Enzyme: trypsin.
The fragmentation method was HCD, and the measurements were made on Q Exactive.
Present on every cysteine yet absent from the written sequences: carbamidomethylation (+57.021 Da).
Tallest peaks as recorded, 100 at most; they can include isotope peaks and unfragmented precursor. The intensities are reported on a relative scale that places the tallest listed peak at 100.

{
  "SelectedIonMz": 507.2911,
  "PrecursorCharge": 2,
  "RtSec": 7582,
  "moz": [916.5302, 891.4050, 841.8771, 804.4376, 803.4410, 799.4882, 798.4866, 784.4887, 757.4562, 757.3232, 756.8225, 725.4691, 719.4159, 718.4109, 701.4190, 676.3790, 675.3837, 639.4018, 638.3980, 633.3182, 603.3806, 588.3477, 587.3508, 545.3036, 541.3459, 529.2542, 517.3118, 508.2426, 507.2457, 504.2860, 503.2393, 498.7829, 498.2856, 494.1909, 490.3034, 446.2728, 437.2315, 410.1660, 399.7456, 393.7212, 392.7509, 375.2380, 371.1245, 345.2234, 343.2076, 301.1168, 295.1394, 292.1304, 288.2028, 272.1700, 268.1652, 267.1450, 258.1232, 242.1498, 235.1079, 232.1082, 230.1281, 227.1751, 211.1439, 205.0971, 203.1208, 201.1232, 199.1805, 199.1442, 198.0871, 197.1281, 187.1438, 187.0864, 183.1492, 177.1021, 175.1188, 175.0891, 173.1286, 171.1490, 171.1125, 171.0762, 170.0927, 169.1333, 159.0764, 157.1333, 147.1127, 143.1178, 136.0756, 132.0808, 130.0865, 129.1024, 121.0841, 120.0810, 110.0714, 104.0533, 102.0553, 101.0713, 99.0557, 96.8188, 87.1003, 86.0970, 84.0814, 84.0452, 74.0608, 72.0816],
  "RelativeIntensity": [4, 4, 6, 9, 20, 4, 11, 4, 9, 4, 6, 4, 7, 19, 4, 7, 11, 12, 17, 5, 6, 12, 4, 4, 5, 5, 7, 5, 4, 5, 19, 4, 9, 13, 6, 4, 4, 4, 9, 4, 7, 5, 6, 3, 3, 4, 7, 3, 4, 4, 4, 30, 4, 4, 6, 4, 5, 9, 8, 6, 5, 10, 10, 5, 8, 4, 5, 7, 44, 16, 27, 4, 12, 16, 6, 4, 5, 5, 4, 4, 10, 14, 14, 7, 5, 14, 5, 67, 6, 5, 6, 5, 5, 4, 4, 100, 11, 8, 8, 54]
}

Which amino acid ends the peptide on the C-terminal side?
Arginine (R)

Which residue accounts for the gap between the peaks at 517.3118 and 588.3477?
The step is 71.0359; alanine (A) has residue mass 71.0371 and matches it.

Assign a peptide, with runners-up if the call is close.
QSPLAALASR (prob. 99%)

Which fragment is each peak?
m/z 84.0452: Q-NH3 immonium
m/z 86.0970: L/I immonium
m/z 87.1003: L/I immonium M+1
m/z 101.0713: a1
m/z 175.1188: y1
m/z 198.0871: b2-H2O
m/z 295.1394: b3-H2O
m/z 399.7456: y8(2+)
m/z 446.2728: y4
m/z 498.2856: prec-H2O(2+)
m/z 498.7829: prec-H2O(2+) M+1
m/z 517.3118: y5
m/z 588.3477: y6
m/z 798.4866: y8
m/z 799.4882: y8 M+1

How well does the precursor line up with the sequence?
Theoretical m/z 507.2905; mass error +1.1 ppm.

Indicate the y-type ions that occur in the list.
y1, y4, y5, y6 and y8.

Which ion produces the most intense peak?
m/z 86.0970 = L/I immonium; the immonium ion of leucine or isoleucine.